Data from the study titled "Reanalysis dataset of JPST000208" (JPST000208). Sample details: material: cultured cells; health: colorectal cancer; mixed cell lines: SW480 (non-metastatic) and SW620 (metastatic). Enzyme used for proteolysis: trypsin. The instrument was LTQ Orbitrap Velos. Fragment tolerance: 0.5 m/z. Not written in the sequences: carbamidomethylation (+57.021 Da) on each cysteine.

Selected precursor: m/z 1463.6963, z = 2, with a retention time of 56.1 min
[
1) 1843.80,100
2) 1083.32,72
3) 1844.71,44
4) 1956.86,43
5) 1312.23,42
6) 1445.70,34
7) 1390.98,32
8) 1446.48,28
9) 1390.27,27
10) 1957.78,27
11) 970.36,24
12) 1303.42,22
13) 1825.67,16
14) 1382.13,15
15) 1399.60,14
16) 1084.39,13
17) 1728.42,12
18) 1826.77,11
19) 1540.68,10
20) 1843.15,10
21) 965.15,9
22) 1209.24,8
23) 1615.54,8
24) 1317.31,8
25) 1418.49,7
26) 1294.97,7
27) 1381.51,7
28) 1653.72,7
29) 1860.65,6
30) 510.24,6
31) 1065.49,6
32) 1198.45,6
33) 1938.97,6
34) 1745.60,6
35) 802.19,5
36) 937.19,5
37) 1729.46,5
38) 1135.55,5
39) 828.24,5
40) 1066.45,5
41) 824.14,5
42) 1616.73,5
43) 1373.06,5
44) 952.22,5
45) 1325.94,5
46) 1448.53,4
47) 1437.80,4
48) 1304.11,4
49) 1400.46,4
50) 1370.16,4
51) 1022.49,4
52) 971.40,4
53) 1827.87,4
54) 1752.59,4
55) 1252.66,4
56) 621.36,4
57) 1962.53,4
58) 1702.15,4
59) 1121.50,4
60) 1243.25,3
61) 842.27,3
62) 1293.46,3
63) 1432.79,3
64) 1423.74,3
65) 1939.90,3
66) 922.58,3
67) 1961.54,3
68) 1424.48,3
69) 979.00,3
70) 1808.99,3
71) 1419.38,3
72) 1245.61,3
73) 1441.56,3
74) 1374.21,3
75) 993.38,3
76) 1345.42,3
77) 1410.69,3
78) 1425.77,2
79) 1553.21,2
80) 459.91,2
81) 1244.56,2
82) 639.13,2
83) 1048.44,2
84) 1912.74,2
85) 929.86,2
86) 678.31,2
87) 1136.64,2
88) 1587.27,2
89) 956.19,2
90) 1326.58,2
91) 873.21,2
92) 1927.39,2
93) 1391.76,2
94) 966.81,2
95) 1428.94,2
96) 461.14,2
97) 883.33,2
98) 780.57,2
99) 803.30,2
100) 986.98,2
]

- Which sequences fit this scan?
  STDRLPSAHTCFNQLDLPAYESFEK
Estimated probability: 0.99
Next best: none

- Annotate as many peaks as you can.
  b16 = 1843.80; y9 = 1083.32; b16 13C = 1844.71; b17 = 1956.86; y22++ = 1312.23; b24++ = 1390.98; b17 13C = 1957.78; y8 = 970.36; y22-H2O++ or y22-NH3++ = 1303.42; b16-H2O = 1825.67; y9 13C = 1084.39; b15 = 1728.42; b16-H2O 13C = 1826.77; b9 = 965.15; b11-NH3 or b21++ = 1209.24; b14 = 1615.54; y15 = 1860.65; y4 = 510.24; y6 = 802.19; b15 13C = 1729.46; b8 = 828.24; b14 13C = 1616.73; y8-H2O = 952.22; y8 13C = 971.40; y11-H2O = 1293.46; a12 = 1345.42; b4 = 459.91; y5 = 639.13; b10-H2O = 1048.44; y7 = 873.21; y6 13C = 803.30

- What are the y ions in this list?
  y4, y5, y6, y7, y8, y9, y15 and y22.